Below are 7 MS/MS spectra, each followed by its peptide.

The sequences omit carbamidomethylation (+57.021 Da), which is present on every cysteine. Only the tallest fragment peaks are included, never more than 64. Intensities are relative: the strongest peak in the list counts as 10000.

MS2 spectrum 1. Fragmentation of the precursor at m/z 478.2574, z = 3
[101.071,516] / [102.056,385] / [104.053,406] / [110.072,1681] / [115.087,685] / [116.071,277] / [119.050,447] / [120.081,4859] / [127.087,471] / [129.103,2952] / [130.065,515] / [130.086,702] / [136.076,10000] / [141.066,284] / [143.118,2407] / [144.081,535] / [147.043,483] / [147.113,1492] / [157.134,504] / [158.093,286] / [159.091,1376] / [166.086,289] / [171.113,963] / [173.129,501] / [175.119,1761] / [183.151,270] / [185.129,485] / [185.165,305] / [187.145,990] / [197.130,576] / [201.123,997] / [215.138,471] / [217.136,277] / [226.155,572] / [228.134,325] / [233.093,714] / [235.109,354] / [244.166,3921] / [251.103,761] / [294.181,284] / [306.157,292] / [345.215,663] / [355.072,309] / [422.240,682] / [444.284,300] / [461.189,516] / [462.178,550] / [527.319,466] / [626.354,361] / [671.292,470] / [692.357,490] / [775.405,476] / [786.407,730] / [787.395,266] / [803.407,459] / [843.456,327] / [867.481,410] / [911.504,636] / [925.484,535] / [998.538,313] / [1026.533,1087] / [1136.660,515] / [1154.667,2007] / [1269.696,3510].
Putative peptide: YDLRPSAWVTPK
Est. probability: 99%
Close rivals: none in contention
Elemental formula: C67H101N17O18; Neutral mass: 1431.750 Da
Peak identities:
[101.071,516] [?] / [102.056,385] [?] / [104.053,406] [?] / [110.072,1681] [?] / [115.087,685] [?] / [116.071,277] [?] / [119.050,447] [?] / [120.081,4859] [?] / [127.087,471] [?] / [129.103,2952] [y1-H2O] / [130.065,515] [?] / [130.086,702] [y1-NH3] / [136.076,10000] [immonium Y] / [141.066,284] [?] / [143.118,2407] [?] / [144.081,535] [?] / [147.043,483] [?] / [147.113,1492] [y1] / [157.134,504] [?] / [158.093,286] [?] / [159.091,1376] [immonium W] / [166.086,289] [?] / [171.113,963] [?] / [173.129,501] [VT-CO internal] / [175.119,1761] [?] / [183.151,270] [?] / [185.129,485] [?] / [185.165,305] [?] / [187.145,990] [?] / [197.130,576] [?] / [201.123,997] [VT internal] / [215.138,471] [?] / [217.136,277] [?] / [226.155,572] [y2-H2O] / [228.134,325] [?] / [233.093,714] [?] / [235.109,354] [?] / [244.166,3921] [y2] / [251.103,761] [a2] / [294.181,284] [?] / [306.157,292] [?] / [345.215,663] [y3] / [355.072,309] [?] / [422.240,682] [?] / [444.284,300] [y4] / [461.189,516] [?] / [462.178,550] [?] / [527.319,466] [?] / [626.354,361] [y11-H2O++] / [671.292,470] [?] / [692.357,490] [?] / [775.405,476] [a7] / [786.407,730] [?] / [787.395,266] [?] / [803.407,459] [b7] / [843.456,327] [?] / [867.481,410] [y8-H2O] / [911.504,636] [?] / [925.484,535] [?] / [998.538,313] [?] / [1026.533,1087] [?] / [1136.660,515] [y10-H2O] / [1154.667,2007] [y10] / [1269.696,3510] [y11].

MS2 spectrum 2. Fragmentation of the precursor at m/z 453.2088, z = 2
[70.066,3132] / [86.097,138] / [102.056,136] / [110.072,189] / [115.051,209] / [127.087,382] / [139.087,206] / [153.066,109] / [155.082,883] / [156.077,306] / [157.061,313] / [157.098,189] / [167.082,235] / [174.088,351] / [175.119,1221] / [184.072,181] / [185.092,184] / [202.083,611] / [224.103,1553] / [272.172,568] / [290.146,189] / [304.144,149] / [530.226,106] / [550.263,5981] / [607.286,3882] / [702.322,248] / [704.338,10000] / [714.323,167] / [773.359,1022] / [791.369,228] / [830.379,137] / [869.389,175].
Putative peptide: GGSPGPYDR
Est. probability: 99%
Close rivals: none in contention
Elemental formula: C38H56N12O14; From protein: ATP-dependent 6-phosphofructokinase (pfkA, Q9Z6C3); Organism: Enterobacter cloacae; Neutral mass: 904.403 Da
Peak identities:
[70.066,3132] [immonium P] / [86.097,138] [?] / [102.056,136] [?] / [110.072,189] [?] / [115.051,209] [b2] / [127.087,382] [PG-CO internal] / [139.087,206] [?] / [153.066,109] [?] / [155.082,883] [PG internal] / [156.077,306] [?] / [157.061,313] [?] / [157.098,189] [SP-CO internal] / [167.082,235] [SP-H2O internal] / [174.088,351] [a3] / [175.119,1221] [y1] / [184.072,181] [b3-H2O] / [185.092,184] [SP internal] / [202.083,611] [b3] / [224.103,1553] [?] / [272.172,568] [?] / [290.146,189] [y2] / [304.144,149] [y5++] / [530.226,106] [PGPYD internal] / [550.263,5981] [y4] / [607.286,3882] [y5] / [702.322,248] [?] / [704.338,10000] [y6] / [714.323,167] [?] / [773.359,1022] [y7-H2O] / [791.369,228] [y7] / [830.379,137] [y8-H2O] / [869.389,175] [?].

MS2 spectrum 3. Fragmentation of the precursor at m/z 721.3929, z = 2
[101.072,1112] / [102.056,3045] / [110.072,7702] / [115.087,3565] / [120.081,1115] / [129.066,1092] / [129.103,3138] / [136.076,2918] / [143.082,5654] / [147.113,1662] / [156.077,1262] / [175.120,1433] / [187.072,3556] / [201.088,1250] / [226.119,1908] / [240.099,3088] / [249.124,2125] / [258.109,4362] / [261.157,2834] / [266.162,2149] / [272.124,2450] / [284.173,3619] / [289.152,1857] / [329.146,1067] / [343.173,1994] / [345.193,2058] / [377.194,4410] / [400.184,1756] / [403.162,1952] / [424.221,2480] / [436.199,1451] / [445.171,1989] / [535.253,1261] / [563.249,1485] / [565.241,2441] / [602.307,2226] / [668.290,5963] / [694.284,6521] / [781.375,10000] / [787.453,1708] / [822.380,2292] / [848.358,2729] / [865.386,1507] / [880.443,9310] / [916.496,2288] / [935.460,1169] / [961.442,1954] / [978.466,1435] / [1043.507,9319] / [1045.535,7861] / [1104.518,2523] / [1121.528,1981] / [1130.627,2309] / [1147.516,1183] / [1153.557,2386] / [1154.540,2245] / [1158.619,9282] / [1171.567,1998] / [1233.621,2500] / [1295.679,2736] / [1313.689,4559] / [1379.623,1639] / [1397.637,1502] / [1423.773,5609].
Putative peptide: RADAIFIEELHK
Est. probability: 99%
Close rivals: none in contention
Elemental formula: C65H104N18O19; Neutral mass: 1440.771 Da
Peak identities:
[101.072,1112] [?] / [102.056,3045] [immonium E] / [110.072,7702] [immonium H] / [115.087,3565] [?] / [120.081,1115] [immonium F] / [129.066,1092] [?] / [129.103,3138] [y1-H2O] / [136.076,2918] [?] / [143.082,5654] [?] / [147.113,1662] [y1] / [156.077,1262] [?] / [175.120,1433] [?] / [187.072,3556] [?] / [201.088,1250] [?] / [226.119,1908] [?] / [240.099,3088] [?] / [249.124,2125] [?] / [258.109,4362] [ADA internal] / [261.157,2834] [?] / [266.162,2149] [y2-H2O] / [272.124,2450] [?] / [284.173,3619] [y2] / [289.152,1857] [?] / [329.146,1067] [?] / [343.173,1994] [b3] / [345.193,2058] [?] / [377.194,4410] [?] / [400.184,1756] [?] / [403.162,1952] [?] / [424.221,2480] [?] / [436.199,1451] [?] / [445.171,1989] [?] / [535.253,1261] [?] / [563.249,1485] [?] / [565.241,2441] [?] / [602.307,2226] [?] / [668.290,5963] [?] / [694.284,6521] [?] / [781.375,10000] [?] / [787.453,1708] [b7] / [822.380,2292] [?] / [848.358,2729] [?] / [865.386,1507] [?] / [880.443,9310] [?] / [916.496,2288] [b8] / [935.460,1169] [?] / [961.442,1954] [?] / [978.466,1435] [?] / [1043.507,9319] [?] / [1045.535,7861] [b9] / [1104.518,2523] [?] / [1121.528,1981] [?] / [1130.627,2309] [a10] / [1147.516,1183] [?] / [1153.557,2386] [?] / [1154.540,2245] [?] / [1158.619,9282] [b10] / [1171.567,1998] [?] / [1233.621,2500] [?] / [1295.679,2736] [b11] / [1313.689,4559] [?] / [1379.623,1639] [?] / [1397.637,1502] [?] / [1423.773,5609] [?].

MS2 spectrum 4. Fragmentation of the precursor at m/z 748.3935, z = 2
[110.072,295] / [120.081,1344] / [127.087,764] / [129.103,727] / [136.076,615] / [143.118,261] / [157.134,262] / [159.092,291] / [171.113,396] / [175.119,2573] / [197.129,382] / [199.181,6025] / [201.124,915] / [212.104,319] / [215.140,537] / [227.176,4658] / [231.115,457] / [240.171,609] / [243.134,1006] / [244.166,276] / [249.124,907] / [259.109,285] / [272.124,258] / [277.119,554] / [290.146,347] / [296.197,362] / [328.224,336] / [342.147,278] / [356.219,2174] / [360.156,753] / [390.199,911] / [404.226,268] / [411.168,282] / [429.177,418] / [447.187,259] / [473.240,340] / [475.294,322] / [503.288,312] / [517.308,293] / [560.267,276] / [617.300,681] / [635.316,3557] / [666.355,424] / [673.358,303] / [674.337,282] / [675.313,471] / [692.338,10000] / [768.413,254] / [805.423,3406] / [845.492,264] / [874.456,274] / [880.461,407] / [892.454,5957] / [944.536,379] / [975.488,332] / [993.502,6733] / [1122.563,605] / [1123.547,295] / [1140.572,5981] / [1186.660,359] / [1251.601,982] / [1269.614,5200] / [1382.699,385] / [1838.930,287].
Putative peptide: LLEFTSLGPFTDR
Est. probability: 99%
Close rivals: none in contention
Elemental formula: C69H106N16O21; Neutral mass: 1494.772 Da
Peak identities:
[110.072,295] [?] / [120.081,1344] [immonium F] / [127.087,764] [?] / [129.103,727] [?] / [136.076,615] [?] / [143.118,261] [LG-CO internal] / [157.134,262] [?] / [159.092,291] [?] / [171.113,396] [LG internal] / [175.119,2573] [y1] / [197.129,382] [?] / [199.181,6025] [a2] / [201.124,915] [SL internal] / [212.104,319] [?] / [215.140,537] [LE-CO internal] / [227.176,4658] [b2] / [231.115,457] [FT-H2O internal] / [240.171,609] [?] / [243.134,1006] [LE internal] / [244.166,276] [?] / [249.124,907] [FT internal] / [259.109,285] [EF-H2O internal] / [272.124,258] [?] / [277.119,554] [EF internal] / [290.146,347] [y2] / [296.197,362] [?] / [328.224,336] [a3] / [342.147,278] [?] / [356.219,2174] [b3] / [360.156,753] [?] / [390.199,911] [?] / [404.226,268] [?] / [411.168,282] [?] / [429.177,418] [?] / [447.187,259] [?] / [473.240,340] [?] / [475.294,322] [a4] / [503.288,312] [b4] / [517.308,293] [?] / [560.267,276] [?] / [617.300,681] [y5-H2O] / [635.316,3557] [y5] / [666.355,424] [?] / [673.358,303] [b6-H2O] / [674.337,282] [?] / [675.313,471] [y6-NH3] / [692.338,10000] [y6] / [768.413,254] [?] / [805.423,3406] [y7] / [845.492,264] [?] / [874.456,274] [?] / [880.461,407] [?] / [892.454,5957] [y8] / [944.536,379] [?] / [975.488,332] [y9-H2O] / [993.502,6733] [y9] / [1122.563,605] [y10-H2O] / [1123.547,295] [y10-NH3] / [1140.572,5981] [y10] / [1186.660,359] [?] / [1251.601,982] [y11-H2O] / [1269.614,5200] [y11] / [1382.699,385] [y12] / [1838.930,287] [?].

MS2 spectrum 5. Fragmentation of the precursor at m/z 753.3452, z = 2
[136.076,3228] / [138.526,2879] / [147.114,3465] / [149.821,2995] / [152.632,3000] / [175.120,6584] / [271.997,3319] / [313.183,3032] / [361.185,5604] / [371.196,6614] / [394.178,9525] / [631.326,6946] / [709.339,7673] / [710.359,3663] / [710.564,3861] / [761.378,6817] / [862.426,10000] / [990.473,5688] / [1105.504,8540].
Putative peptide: ASNQDQTGETIGER
Est. probability: 90%
Close rivals: none in contention
Elemental formula: C58H96N20O27; Neutral mass: 1504.676 Da
Peak identities:
[136.076,3228] [?] / [138.526,2879] [?] / [147.114,3465] [?] / [149.821,2995] [?] / [152.632,3000] [?] / [175.120,6584] [y1] / [271.997,3319] [?] / [313.183,3032] [?] / [361.185,5604] [y3] / [371.196,6614] [?] / [394.178,9525] [?] / [631.326,6946] [?] / [709.339,7673] [?] / [710.359,3663] [?] / [710.564,3861] [?] / [761.378,6817] [y7] / [862.426,10000] [y8] / [990.473,5688] [y9] / [1105.504,8540] [y10].

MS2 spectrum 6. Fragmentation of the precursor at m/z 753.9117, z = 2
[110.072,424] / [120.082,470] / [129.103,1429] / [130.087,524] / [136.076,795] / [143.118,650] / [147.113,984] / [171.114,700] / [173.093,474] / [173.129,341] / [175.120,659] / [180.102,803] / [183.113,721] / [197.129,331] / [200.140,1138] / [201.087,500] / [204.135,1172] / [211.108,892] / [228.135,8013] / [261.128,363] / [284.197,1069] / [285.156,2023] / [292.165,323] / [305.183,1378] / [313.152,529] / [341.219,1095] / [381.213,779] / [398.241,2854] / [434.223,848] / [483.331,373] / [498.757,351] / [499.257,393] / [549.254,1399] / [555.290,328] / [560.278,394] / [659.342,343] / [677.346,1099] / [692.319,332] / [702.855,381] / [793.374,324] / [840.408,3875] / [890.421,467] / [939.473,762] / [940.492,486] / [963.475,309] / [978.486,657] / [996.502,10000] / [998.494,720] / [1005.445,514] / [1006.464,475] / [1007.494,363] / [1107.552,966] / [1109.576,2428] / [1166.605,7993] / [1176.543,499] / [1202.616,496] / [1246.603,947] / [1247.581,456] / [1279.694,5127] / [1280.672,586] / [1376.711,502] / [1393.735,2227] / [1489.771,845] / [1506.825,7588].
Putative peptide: INLGIGVYKDETGK
Est. probability: 99%
Close rivals: none in contention
Elemental formula: C67H111N17O22; Neutral mass: 1505.809 Da
Peak identities:
[110.072,424] [?] / [120.082,470] [?] / [129.103,1429] [y1-H2O] / [130.087,524] [y1-NH3] / [136.076,795] [immonium Y] / [143.118,650] [LG-CO internal] / [147.113,984] [y1] / [171.114,700] [LG internal] / [173.093,474] [?] / [173.129,341] [?] / [175.120,659] [?] / [180.102,803] [?] / [183.113,721] [?] / [197.129,331] [?] / [200.140,1138] [a2] / [201.087,500] [?] / [204.135,1172] [y2] / [211.108,892] [b2-NH3] / [228.135,8013] [b2] / [261.128,363] [?] / [284.197,1069] [LGI internal] / [285.156,2023] [NLG internal] / [292.165,323] [YK internal] / [305.183,1378] [y3] / [313.152,529] [?] / [341.219,1095] [b3] / [381.213,779] [b4-NH3] / [398.241,2854] [b4] / [434.223,848] [y4] / [483.331,373] [?] / [498.757,351] [y9++] / [499.257,393] [y9++ 13C] / [549.254,1399] [y5] / [555.290,328] [y10++] / [560.278,394] [?] / [659.342,343] [y6-H2O] / [677.346,1099] [y6] / [692.319,332] [?] / [702.855,381] [?] / [793.374,324] [?] / [840.408,3875] [y7] / [890.421,467] [?] / [939.473,762] [y8] / [940.492,486] [?] / [963.475,309] [?] / [978.486,657] [y9-H2O] / [996.502,10000] [y9] / [998.494,720] [?] / [1005.445,514] [?] / [1006.464,475] [?] / [1007.494,363] [?] / [1107.552,966] [?] / [1109.576,2428] [y10] / [1166.605,7993] [y11] / [1176.543,499] [?] / [1202.616,496] [?] / [1246.603,947] [?] / [1247.581,456] [?] / [1279.694,5127] [y12] / [1280.672,586] [?] / [1376.711,502] [y13-NH3] / [1393.735,2227] [y13] / [1489.771,845] [?] / [1506.825,7588] [precursor].

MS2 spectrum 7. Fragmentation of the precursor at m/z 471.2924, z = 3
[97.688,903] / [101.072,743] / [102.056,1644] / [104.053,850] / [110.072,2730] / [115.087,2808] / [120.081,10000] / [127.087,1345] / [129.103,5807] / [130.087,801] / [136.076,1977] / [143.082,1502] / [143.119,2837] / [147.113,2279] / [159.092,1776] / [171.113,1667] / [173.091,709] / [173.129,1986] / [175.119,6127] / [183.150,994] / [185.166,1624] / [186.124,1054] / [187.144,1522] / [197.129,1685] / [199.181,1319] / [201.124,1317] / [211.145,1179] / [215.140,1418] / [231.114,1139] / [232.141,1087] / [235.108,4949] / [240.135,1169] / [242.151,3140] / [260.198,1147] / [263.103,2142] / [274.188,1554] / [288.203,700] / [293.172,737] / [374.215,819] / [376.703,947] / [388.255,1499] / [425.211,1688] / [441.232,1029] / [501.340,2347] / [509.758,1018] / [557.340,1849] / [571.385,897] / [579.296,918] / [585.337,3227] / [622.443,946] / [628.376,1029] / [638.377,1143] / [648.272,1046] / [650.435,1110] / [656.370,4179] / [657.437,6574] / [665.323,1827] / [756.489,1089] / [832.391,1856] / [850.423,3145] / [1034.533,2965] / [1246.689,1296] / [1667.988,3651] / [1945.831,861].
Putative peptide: KASAGGLAVGVLGALK
Est. probability: 90%
Close rivals: none in contention
Elemental formula: C63H114N18O18; Neutral mass: 1410.855 Da
Peak identities:
[97.688,903] [?] / [101.072,743] [?] / [102.056,1644] [?] / [104.053,850] [?] / [110.072,2730] [?] / [115.087,2808] [?] / [120.081,10000] [?] / [127.087,1345] [?] / [129.103,5807] [y1-H2O] / [130.087,801] [y1-NH3] / [136.076,1977] [?] / [143.082,1502] [?] / [143.119,2837] [?] / [147.113,2279] [y1] / [159.092,1776] [?] / [171.113,1667] [?] / [173.091,709] [?] / [173.129,1986] [?] / [175.119,6127] [?] / [183.150,994] [?] / [185.166,1624] [?] / [186.124,1054] [?] / [187.144,1522] [?] / [197.129,1685] [?] / [199.181,1319] [?] / [201.124,1317] [?] / [211.145,1179] [?] / [215.140,1418] [?] / [231.114,1139] [?] / [232.141,1087] [?] / [235.108,4949] [?] / [240.135,1169] [?] / [242.151,3140] [?] / [260.198,1147] [y2] / [263.103,2142] [?] / [274.188,1554] [?] / [288.203,700] [?] / [293.172,737] [b7++] / [374.215,819] [?] / [376.703,947] [?] / [388.255,1499] [y4] / [425.211,1688] [?] / [441.232,1029] [?] / [501.340,2347] [y5] / [509.758,1018] [?] / [557.340,1849] [a7] / [571.385,897] [?] / [579.296,918] [?] / [585.337,3227] [b7] / [622.443,946] [?] / [628.376,1029] [a8] / [638.377,1143] [?] / [648.272,1046] [?] / [650.435,1110] [?] / [656.370,4179] [b8] / [657.437,6574] [y7] / [665.323,1827] [?] / [756.489,1089] [?] / [832.391,1856] [?] / [850.423,3145] [?] / [1034.533,2965] [?] / [1246.689,1296] [?] / [1667.988,3651] [?] / [1945.831,861] [?].

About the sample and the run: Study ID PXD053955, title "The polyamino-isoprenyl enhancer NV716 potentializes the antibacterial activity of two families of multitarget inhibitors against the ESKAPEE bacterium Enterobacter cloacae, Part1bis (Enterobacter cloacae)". Biological source: Enterobacter cloacae. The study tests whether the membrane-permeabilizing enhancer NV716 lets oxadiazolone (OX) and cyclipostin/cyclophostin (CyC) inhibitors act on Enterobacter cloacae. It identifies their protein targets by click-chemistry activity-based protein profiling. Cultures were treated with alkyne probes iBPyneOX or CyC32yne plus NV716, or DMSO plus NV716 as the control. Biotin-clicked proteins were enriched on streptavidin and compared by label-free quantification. Proteins were proteolysed with trypsin. MS used: Q Exactive Plus. Multiply charged fragments may be listed at their singly charged m/z, since the data were charge-deconvoluted.